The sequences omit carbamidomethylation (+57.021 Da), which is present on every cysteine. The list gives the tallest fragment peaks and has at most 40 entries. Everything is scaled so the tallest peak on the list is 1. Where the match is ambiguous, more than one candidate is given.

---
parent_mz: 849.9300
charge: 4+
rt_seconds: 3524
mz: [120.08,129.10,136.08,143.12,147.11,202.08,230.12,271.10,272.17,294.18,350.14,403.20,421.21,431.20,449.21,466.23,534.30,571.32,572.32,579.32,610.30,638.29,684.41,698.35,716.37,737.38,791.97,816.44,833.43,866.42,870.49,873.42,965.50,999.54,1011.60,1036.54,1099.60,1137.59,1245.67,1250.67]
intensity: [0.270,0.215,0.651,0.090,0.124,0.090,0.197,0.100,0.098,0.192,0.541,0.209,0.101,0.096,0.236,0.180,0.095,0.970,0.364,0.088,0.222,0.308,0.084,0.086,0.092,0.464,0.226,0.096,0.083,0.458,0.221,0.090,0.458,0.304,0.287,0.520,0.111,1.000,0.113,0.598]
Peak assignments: 147.11 is y1+, 294.18 is y2+, 466.23 is y4+, 579.32 is y5+, 737.38 is y7+, 866.42 is y8+, 965.50 is y9+, 1036.54 is y10+, 1137.59 is y11+, 1250.67 is y12+, 129.10 is y1-H2O+, 449.21 is y4-NH3+, 873.42 is b8-H2O+, 350.14 is internal EGY, 120.08 is imm(F), 136.08 is imm(Y)
Proposed peptides: {"[+42.0106]-GPLHSDLEYTVTSQKEGYVLTAVEGTIGDFK": "very likely, 90%"}
Formula: C152H234N36O52
Order not fixed by the main ion series: G1-V19, G25-T26, G28-D29

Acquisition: Biological source: Homo sapiens. Spectra were acquired by HCD fragmentation.